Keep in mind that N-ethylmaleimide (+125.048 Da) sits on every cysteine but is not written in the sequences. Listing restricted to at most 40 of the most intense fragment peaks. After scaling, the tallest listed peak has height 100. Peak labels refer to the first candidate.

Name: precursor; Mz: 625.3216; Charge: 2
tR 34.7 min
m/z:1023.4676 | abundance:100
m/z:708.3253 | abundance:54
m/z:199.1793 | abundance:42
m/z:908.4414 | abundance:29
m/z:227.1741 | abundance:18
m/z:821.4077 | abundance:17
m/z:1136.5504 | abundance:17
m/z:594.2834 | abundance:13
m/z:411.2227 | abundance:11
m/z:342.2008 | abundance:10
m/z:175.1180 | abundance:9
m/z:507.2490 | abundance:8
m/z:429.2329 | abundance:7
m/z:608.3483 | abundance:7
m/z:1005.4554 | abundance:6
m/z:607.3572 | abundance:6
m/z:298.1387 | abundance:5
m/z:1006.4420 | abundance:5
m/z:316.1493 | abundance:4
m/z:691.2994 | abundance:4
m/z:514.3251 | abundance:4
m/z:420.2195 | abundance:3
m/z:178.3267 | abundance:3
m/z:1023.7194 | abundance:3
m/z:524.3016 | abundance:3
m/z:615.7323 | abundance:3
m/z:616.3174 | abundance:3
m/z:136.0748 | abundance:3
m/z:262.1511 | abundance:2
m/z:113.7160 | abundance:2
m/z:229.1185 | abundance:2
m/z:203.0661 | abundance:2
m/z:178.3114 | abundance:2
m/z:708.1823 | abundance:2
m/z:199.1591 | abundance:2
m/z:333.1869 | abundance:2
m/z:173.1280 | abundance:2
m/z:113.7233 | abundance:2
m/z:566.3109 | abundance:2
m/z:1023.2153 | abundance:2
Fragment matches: 175.1180 = y1 +R; 262.1511 = y2 +S; 333.1869 = y3 +A; 420.2195 = y4 +S; 507.2490 = y5 +S; 594.2834 = y6 +S; 708.3253 = y7 +N; 821.4077 = y8 +I; 908.4414 = y9 +S; 1023.4676 = y10 +D; 1136.5504 = y11 +L; 227.1741 = b2 +IL; 342.2008 = b3 +D; 429.2329 = b4 +S; 691.2994 = y7-NH3; 1005.4554 = y10-H2O; 1006.4420 = y10-NH3; 411.2227 = b4-H2O; 524.3016 = b5-H2O; 199.1793 = a2; 616.3174 = precursor-H2O++; 203.0661 = int(DS); 229.1185 = int(LD); 298.1387 = int(LDS-H2O); 316.1493 = int(LDS)
Potential peptides:
* ILDSINSSSASR [0.99]
Mods: none | Elemental formula: C50H88N16O21 | Mass error: -1.9 ppm | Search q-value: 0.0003 | Protein match: Cell wall surface anchor family protein (FGENESH: predicted gene_12.136, A0A0K3CNQ7) | Protein positions: 325-336 | Measured neutral mass: 1248.629 Da

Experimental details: The study covers Yarrowia lipolytica and Rhodotorula toruloides. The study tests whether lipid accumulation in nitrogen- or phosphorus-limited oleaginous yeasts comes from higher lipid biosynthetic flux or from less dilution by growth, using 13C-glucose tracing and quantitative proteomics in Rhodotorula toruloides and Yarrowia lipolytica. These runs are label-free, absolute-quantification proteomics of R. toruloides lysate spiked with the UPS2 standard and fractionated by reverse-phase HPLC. Experimental condition: strain: IFO0880; material: cells; method: label-free data-dependent acquisition, Orbitrap Fusion Lumos. Cleavage enzyme: trypsin. Which fragmentation method? HCD.